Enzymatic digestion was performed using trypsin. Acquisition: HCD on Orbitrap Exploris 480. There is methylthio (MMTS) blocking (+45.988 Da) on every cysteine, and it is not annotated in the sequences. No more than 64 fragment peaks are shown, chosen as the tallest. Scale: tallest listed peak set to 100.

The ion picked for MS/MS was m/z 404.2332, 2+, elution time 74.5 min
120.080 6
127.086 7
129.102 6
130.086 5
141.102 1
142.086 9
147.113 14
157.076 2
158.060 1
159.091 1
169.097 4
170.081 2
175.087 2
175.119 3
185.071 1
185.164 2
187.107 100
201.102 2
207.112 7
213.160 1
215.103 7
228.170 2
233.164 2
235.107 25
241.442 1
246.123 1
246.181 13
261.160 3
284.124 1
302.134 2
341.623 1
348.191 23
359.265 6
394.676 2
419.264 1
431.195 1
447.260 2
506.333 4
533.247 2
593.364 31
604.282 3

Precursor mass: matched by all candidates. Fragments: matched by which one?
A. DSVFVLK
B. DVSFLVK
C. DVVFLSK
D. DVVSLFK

Candidate B: DVSFLVK.

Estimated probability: 98%
Ions assigned: [(147.11, "y1"), (246.18, "y2"), (359.27, "y3"), (506.33, "y4"), (593.36, "y5"), (215.10, "b2"), (302.13, "b3"), (129.10, "y1-H2O"), (130.09, "y1-NH3"), (228.17, "y2-H2O"), (284.12, "b3-H2O"), (431.20, "b4-H2O"), (187.11, "a2"), (185.16, "int LV-CO"), (207.11, "int SF-CO"), (213.16, "int LV"), (233.16, "int FL-CO"), (235.11, "int SF"), (261.16, "int FL"), (348.19, "int SFL"), (447.26, "int VSFL"), (120.08, "Imm-F")]